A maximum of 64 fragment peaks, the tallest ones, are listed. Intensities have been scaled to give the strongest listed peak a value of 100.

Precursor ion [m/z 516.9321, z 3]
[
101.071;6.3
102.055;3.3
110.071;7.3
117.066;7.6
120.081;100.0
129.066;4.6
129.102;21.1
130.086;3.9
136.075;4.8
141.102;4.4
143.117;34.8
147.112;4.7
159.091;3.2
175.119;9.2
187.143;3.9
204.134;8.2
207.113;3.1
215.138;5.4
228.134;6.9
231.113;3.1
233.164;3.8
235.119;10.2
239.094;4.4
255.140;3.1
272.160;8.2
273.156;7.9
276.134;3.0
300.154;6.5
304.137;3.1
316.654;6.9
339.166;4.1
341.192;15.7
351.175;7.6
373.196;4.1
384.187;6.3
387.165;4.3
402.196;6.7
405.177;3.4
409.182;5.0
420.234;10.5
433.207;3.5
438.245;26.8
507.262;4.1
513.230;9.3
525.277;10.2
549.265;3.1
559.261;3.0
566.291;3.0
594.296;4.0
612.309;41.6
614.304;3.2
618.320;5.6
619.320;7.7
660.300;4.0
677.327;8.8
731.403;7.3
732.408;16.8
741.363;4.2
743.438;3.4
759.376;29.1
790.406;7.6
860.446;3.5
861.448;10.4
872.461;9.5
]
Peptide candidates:
1. [Carbamidomethyl]-SKEFQLFSSPHGK, medium, 65%
2. SK[Carbamidomethyl]EFQLFSSPHGK, very low, 5%
Peak labels, taking the likeliest candidate:
- y1, 147.112
- y2, 204.134
- y3, 341.192
- y4, 438.245
- y5, 525.277
- y6, 612.309
- y7, 759.376
- y8, 872.461
- b2, 273.156
- b3, 402.196
- b4, 549.265
- b5, 677.327
- b5(2+), 339.166
- b6, 790.406
- y1-H2O, 129.102
- y1-NH3, 130.086
- y4-H2O, 420.234
- y5-H2O, 507.262
- y6-H2O, 594.296
- y7-H2O, 741.363
- b3-H2O, 384.187
- b5-NH3, 660.300
- a1, 117.066
- internal PH, 235.119
- internal FQ, 276.134
- internal EFQ-H2O, 387.165
- internal EFQ, 405.177
- internal SSPH, 409.182
- imm Q, 101.071
- imm E, 102.055
- imm H, 110.071
- imm F, 120.081

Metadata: Cleavage enzyme: trypsin. Instrument of acquisition: Q Exactive HF-X.